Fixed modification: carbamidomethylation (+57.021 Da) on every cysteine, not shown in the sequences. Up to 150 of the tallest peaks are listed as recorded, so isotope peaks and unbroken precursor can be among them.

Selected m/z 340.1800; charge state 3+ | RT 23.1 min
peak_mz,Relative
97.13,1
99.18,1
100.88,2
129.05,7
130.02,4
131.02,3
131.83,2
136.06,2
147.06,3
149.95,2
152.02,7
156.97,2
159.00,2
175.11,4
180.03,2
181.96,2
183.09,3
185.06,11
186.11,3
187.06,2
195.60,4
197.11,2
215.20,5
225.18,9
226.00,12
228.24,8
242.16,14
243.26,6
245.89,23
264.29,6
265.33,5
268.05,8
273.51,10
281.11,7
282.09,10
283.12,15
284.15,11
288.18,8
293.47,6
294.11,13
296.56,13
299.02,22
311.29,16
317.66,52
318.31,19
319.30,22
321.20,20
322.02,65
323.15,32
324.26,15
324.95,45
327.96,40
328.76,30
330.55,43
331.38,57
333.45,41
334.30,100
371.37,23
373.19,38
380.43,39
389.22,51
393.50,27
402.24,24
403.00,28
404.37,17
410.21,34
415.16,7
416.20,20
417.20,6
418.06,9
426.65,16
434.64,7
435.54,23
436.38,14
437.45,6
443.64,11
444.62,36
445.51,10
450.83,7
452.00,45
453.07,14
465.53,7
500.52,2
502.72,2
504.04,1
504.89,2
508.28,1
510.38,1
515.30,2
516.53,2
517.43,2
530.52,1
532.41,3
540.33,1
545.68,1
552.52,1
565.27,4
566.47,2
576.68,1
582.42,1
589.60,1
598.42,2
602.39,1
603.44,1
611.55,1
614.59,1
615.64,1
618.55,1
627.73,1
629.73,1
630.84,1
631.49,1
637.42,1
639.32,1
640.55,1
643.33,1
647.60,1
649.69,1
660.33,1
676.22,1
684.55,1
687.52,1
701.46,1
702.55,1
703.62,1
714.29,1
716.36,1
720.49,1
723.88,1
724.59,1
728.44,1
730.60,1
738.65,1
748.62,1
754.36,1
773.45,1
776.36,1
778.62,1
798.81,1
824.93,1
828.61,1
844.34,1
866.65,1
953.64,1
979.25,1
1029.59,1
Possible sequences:
1. LQGEIAHVK, carrying an aluminium ion in place of three protons (+23.958 Da) at an undetermined site: fairly confident, 90%
Protein match: Keratin, type II cytoskeletal 2 epidermal (KRT2, P35908); Position in protein: 406-414; Protein's organism: Homo sapiens; Observed mass: 1017.518 Da
Annotation: 129.05: y1-H2O, 147.06: y1, 242.16: b2, 245.89: y2, 281.11: b3-H2O, 282.09: b3-NH3, 283.12: b5++, 299.02: b3, 334.30: parent-H2O+++, 389.22: y7++, 452.00: b4, 565.27: b5

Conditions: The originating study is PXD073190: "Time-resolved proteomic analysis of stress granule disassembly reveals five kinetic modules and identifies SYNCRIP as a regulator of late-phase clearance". Species of origin: Homo sapiens. Conditions of this sample: strain: HEK293T; material: stress granule cores (cells); genotype: Halo-FLAG-G3BP1 expression; treatment: sodium arsenite stress then recovery, VL1 UV crosslinking; dose: 300 µM arsenite, 30 min; extract: anti-FLAG immunoprecipitation of G3BP1-proximal proteins. Digestion was done with trypsin. These are CID spectra acquired on LTQ Orbitrap. Fragment tolerance: 0.5 m/z.